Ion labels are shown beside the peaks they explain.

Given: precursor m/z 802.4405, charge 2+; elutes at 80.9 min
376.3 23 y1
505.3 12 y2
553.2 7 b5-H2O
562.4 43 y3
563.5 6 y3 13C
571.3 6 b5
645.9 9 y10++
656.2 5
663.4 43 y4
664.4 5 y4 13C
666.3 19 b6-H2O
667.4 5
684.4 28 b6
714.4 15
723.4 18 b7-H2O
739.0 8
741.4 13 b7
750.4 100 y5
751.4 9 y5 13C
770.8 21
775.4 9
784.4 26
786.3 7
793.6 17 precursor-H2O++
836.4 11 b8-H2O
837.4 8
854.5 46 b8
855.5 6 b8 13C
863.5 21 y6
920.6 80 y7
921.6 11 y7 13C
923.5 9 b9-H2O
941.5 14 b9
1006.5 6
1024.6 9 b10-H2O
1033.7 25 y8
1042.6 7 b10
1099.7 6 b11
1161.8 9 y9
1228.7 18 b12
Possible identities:
1. ELAEQLGLSTGEK[TMT6plex] 0.99
Formula: C66[13C]4H119N16[15N]O25
Bond coverage: 10 of 12
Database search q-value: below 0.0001
Protein match: Eukaryotic translation initiation factor 3 subunit G (EIF3G, O75821)
Position in protein: 181-193
Residues whose order the peaks leave open: E1-A3

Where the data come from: The sample was sourced from Homo sapiens. Experimental condition: strain: SH-SY5Y; material: cell lysate; extract: streptavidin enrichment of probe-labelled proteins. Proteolytic enzyme: trypsin. Instrument and fragmentation method: Orbitrap Fusion Lumos, CID. Low-resolution MS/MS; allow 0.5 m/z on fragment masses.